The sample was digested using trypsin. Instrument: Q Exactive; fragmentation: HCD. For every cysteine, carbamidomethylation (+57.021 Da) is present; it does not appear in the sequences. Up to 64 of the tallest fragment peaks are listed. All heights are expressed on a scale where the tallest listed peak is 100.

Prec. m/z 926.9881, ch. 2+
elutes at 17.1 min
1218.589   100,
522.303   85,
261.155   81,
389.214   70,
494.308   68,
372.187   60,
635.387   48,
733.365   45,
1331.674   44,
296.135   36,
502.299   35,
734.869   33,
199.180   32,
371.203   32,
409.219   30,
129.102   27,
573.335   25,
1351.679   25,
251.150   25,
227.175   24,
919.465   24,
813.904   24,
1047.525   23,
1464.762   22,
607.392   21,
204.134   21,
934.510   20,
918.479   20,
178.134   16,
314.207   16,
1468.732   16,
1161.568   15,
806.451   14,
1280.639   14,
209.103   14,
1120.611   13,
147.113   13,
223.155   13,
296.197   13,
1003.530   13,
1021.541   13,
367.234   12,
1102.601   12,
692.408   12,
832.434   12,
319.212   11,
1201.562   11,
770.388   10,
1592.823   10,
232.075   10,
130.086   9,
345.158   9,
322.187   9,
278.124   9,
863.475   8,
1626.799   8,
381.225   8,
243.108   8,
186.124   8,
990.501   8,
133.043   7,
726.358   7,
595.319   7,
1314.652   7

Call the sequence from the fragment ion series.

The uncharged mass of the precursor at m/z 926.9881 (2+) is 1851.962 Da.

Starting from water plus a proton (19.018), the y series reads from the C-terminus:
y1 147.113: +128.095 = K
y2 204.134: +57.021 = G
y3 261.155: +57.021 = G
y4 389.214: +128.059 = Q
y5 502.299: +113.085 = L/I
y6 573.335: +71.036 = A
y7 733.365: +160.030 = C(+57.02)
y8 832.434: +99.069 = V
y9 919.465: +87.031 = S
y10 990.501: +71.036 = A
y11 1047.525: +57.024 = G
y12 1161.568: +114.043 = N
y13 1218.589: +57.021 = G
y14 1331.674: +113.085 = L/I
y15 1468.732: +137.058 = H
y17 1626.799: +158.067 = a gap consistent with A + S, or G + T
MH+ minus the last y ion: 226.17 = possibly L/I + L/I

b fragments, read from the N-terminus, starting with one proton (1.007):
b2 227.175: +226.168 = possibly L/I + L/I
b3 314.207: +87.032 = S
b5 522.303: +208.096 = a gap consistent with A + H
b6 635.387: +113.084 = L/I
b7 692.408: +57.021 = G
b8 806.451: +114.043 = N
b9 863.475: +57.024 = G
b10 934.510: +71.035 = A
b11 1021.541: +87.031 = S
b12 1120.611: +99.070 = V
b13 1280.639: +160.028 = C(+57.02)
b14 1351.679: +71.040 = A
b15 1464.762: +113.083 = L/I
b16 1592.823: +128.061 = Q
Step from the last b ion to MH+ less water: 242.14 = a gap consistent with E + L/I, or K + N

Given the precursor mass, the b ion at 314.207 and the y ion at 1468.732 break bonds that are 71.04 apart: A

These singly charged ions give only part of the sequence: {226.168}SAHLGNGASVCALQGGK. Each L may be isoleucine.

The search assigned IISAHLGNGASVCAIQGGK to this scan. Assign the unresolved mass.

226.168 Da is II, whose residues add up to 226.168.
Peptide mass: 1851.963 Da (calculated).

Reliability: 0.99
Fragment assignments:
ion	m/z
y1+	147.113
y2+	204.134
y3+	261.155
y4+	389.214
y5+	502.299
y6+	573.335
y7+	733.365
y8+	832.434
y9+	919.465
y10+	990.501
y11+	1047.525
y12+	1161.568
y13+	1218.589
y14+	1331.674
y15+	1468.732
y15++	734.869
y16++	770.388
y17+	1626.799
y17++	813.904
b2+	227.175
b3+	314.207
b5+	522.303
b6+	635.387
b7+	692.408
b8+	806.451
b9+	863.475
b10+	934.510
b11+	1021.541
b12+	1120.611
b13+	1280.639
b14+	1351.679
b15+	1464.762
b16+	1592.823
y1-H2O+	129.102
y1-NH3+	130.086
y2-H2O+	186.124
y4-H2O+	371.203
y4-NH3+	372.187
y13-NH3+	1201.562
y14-NH3+	1314.652
y15-NH3++	726.358
b3-H2O+	296.197
b4-H2O+	367.234
b11-H2O+	1003.530
b12-H2O+	1102.601
a2+	199.180
a5+	494.308
a6+	607.392
precursor-NH3++	918.479
int(AH)	209.103
int(HL-CO)	223.155
int(CA)	232.075
int(NGA)	243.108
int(HL)	251.150
int(SAH-H2O)	278.124
int(SAH)	296.135
int(AHL)	322.187
int(CAI)	345.158
int(ISAH)	409.219
C(cam) immonium	133.043